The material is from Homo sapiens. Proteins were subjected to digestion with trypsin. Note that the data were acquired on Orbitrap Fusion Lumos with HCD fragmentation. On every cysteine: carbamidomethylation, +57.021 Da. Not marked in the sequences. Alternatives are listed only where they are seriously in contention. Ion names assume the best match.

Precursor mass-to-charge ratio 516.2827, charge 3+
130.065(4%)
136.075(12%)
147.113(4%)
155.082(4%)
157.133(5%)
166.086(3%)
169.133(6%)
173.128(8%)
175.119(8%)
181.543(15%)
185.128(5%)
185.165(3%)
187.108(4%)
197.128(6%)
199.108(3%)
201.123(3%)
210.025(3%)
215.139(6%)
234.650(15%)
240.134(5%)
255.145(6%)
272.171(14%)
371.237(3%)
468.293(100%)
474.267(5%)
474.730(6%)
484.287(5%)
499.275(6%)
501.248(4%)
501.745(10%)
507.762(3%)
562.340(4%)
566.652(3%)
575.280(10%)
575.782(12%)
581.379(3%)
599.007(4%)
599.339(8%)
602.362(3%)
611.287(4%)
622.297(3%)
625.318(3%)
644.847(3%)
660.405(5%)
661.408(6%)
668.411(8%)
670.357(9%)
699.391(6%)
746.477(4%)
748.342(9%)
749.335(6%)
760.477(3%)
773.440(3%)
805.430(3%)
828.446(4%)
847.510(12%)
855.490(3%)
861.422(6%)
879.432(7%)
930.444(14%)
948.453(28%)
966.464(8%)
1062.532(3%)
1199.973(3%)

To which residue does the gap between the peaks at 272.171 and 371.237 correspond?
Peak-to-peak difference 99.066; matches valine (V), residue mass 99.068.

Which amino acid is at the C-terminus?
It is arginine (R).

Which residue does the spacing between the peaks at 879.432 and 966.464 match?
Here the gap is 87.032, a match for serine (S) with its residue mass of 87.032.

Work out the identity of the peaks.
internal-PV-CO 169.133, internal-LS-CO 173.128, y1 175.119, internal-PV 197.128, internal-LS 201.123, a2 215.139, y4++ 234.650, y2-NH3 255.145, y2 272.171, y3 371.237, y4 468.293, b9-H2O++ 474.730, y5 581.379, b5 622.297, y6 668.411, b7-H2O 748.342, b8-H2O 861.422, b8 879.432, b9-H2O 948.453, b9 966.464

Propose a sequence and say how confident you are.
ELQNHSGLSIPVPR
How sure: confident

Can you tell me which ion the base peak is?
The annotation at m/z 468.293 is y4, which stands for the last 4 residues (PVPR), charge 1+.

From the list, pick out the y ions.
y1, y2, y3, y4, y5 and y6.

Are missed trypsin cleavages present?
No missed sites.